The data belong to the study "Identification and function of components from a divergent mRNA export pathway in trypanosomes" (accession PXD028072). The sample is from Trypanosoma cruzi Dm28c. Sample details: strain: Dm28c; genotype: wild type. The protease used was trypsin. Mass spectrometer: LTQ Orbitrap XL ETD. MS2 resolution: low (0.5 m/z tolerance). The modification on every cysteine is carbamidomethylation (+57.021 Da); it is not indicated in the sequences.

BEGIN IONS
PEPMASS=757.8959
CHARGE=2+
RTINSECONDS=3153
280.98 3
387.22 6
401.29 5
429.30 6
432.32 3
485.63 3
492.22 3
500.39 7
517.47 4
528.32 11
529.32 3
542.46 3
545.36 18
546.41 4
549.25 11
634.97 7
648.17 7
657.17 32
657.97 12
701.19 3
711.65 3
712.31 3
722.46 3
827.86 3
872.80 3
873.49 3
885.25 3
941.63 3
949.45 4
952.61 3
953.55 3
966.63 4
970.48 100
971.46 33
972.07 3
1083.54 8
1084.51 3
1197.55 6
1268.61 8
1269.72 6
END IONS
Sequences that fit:
* FVANLPNPIGSEEK - 99%
Elemental formula: C68H107N17O22
Cleavages seen: 7 of 13
Protein match: Fatty acyl-CoA reductase (TCDM_06967, V5AVK6)
Taxon: Trypanosoma cruzi
Stretches of unproven order: F1-V2, N7-I9, S11-K14
Ion assignments:
970.48  y9
971.46  y9 M+1
545.36  b5
549.25  y5
528.32  b5-NH3
1083.54  y10
1268.61  y12
634.97  y12^2
1197.55  y11
387.22  y3-H2O
1269.72  y12 M+1
966.63  b9
546.41  b5 M+1
949.45  b9-NH3
542.46  y10^2
873.49  y8
1084.51  y10 M+1
492.22  y4
529.32  b5-NH3 M+1
952.61  y9-H2O
432.32  b4